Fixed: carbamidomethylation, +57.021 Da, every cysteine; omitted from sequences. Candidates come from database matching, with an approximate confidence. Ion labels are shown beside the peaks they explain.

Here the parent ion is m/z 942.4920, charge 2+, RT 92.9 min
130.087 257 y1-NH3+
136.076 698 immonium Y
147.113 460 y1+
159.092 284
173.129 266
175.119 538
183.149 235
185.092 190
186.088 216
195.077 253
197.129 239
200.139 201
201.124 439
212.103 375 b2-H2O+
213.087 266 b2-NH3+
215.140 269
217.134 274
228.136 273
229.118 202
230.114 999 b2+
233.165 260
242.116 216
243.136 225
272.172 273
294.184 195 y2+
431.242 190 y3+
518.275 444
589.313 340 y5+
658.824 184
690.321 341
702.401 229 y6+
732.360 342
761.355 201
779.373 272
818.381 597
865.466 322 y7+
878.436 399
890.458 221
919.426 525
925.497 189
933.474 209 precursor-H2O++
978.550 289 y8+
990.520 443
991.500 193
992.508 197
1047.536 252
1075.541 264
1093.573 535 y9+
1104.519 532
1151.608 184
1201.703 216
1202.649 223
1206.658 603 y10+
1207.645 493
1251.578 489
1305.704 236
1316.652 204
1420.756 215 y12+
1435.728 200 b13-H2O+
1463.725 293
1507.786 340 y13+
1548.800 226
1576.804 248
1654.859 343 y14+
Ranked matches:
* TQFSDVLDLYLGTHFK | 90%
PTMs: none
Precursor error: +12.2 ppm
Share of listed intensity explained: 35%
Backbone bonds with an ion: 12 of 15
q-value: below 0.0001
Protein match: Sacsin (SACS, Q9NZJ4)
Species: Homo sapiens
Residues the ladder does not order: T1-Q2, D5-V6, G12-T13

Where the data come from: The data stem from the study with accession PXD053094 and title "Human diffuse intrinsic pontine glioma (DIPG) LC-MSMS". Derived from Homo sapiens. The protein sample was treated with trypsin for digestion. The peptide ions were fragmented by HCD; the mass spectrometer was Q Exactive HF.